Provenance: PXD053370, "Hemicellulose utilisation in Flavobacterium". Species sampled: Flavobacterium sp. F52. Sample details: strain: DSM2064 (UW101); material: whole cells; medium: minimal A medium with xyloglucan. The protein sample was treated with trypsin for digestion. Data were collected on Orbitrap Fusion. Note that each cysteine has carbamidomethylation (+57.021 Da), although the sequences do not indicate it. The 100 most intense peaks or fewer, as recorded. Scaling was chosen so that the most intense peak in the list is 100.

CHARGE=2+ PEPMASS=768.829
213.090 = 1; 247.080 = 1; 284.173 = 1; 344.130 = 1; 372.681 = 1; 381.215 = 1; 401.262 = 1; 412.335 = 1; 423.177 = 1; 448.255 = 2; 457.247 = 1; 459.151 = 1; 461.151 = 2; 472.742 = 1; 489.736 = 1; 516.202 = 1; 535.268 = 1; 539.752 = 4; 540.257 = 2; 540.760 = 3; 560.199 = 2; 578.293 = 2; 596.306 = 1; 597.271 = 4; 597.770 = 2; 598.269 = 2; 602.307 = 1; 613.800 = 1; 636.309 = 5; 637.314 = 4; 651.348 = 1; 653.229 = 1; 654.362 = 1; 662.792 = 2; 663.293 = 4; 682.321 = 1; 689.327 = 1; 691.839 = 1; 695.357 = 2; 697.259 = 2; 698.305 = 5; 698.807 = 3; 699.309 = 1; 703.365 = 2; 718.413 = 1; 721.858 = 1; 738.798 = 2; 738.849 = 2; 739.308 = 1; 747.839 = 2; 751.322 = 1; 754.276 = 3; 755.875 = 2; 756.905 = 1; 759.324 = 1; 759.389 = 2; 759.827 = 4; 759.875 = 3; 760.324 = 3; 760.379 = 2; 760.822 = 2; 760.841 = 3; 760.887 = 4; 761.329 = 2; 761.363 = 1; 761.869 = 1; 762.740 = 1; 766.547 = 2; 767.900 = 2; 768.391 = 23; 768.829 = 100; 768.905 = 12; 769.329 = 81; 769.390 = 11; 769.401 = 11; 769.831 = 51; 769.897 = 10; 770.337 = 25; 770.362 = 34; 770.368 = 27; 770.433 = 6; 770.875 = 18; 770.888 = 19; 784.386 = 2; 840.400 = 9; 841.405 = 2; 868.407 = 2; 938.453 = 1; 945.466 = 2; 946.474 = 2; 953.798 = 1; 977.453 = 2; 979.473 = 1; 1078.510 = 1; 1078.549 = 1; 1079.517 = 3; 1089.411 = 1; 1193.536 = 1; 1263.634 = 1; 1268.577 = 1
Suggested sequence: [Delta:H(2)C(2)]-DAMDTHGFGMSSVR
Confidence in the match: strong, 85%
Bond coverage: 9 of 13
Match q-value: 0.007
Protein match: 2-amino-3-ketobutyrate coenzyme A ligase (kbl, A0ABY0LDL3)
Residues: 67-80
Observed mass: 1535.643 Da
Fragment assignments: [(213.090, "b2"), (344.130, "b3"), (448.255, "y4"), (459.151, "b4"), (539.752, "y10²⁺"), (540.257, "y10²⁺+i"), (540.760, "y10²⁺+2i"), (560.199, "b5"), (597.271, "y11²⁺"), (597.770, "y11²⁺+i"), (598.269, "y11²⁺+2i"), (636.309, "y6"), (662.792, "y12²⁺"), (697.259, "b6"), (698.305, "y13²⁺"), (698.807, "y13²⁺+i"), (699.309, "y13²⁺+2i"), (754.276, "b7"), (759.827, "prec-H2O²⁺"), (760.324, "prec-H2O²⁺+i"), (760.822, "prec-H2O²⁺+2i"), (761.329, "prec-H2O²⁺+3i"), (768.829, "prec²⁺"), (769.329, "prec²⁺+i"), (769.831, "prec²⁺+2i"), (770.337, "prec²⁺+3i"), (840.400, "y8"), (841.405, "y8+i"), (977.453, "y9"), (1078.510, "y10"), (1089.411, "b10"), (1193.536, "y11")]